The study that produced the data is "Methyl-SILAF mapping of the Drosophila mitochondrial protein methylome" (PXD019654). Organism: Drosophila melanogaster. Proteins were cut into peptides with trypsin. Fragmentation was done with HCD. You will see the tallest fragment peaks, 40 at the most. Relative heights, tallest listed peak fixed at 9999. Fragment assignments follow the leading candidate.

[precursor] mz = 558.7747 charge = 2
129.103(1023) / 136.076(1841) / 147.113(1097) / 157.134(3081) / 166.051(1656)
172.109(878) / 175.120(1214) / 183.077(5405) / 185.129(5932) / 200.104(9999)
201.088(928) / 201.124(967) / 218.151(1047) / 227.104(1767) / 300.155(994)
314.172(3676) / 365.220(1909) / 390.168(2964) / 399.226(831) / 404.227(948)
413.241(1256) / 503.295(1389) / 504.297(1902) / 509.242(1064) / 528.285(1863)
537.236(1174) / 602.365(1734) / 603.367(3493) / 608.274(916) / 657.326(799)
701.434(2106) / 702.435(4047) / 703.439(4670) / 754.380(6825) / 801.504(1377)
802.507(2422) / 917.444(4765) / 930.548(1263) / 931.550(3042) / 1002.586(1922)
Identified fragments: [(147.113, "y1 +K"), (218.151, "y2 +A"), (365.220, "y3 +F"), (528.285, "y4 +Y"), (657.326, "y5 +E"), (754.380, "y6 +P"), (917.444, "y7 +Y"), (200.104, "b2 +AQ"), (129.103, "y1-H2O"), (201.124, "y2-NH3"), (183.077, "b2-NH3"), (172.109, "a2"), (390.168, "int YPE"), (537.236, "int PEYF"), (608.274, "int PEYFA"), (136.076, "Y immonium")]
Interpretation: AQYPEYFAK
Assignment confidence: confident
Mods: none | Elemental formula: C54H73N11O15 | Theoretical neutral mass: 1115.5288 Da | Precursor error: +5.4 ppm | Explained intensity: 45% | Cleavages seen: 7 of 8 | Species: Drosophila melanogaster | Stretches of unproven order: A1-Q2
Probably co-isolated: IAEVVVVSAAR, 2+, precursor 557.34. Ions: y1 175.120, b2 185.129, b3 314.172, y4 404.227, b4 413.241, y5 503.295, y6 602.365, y7 701.434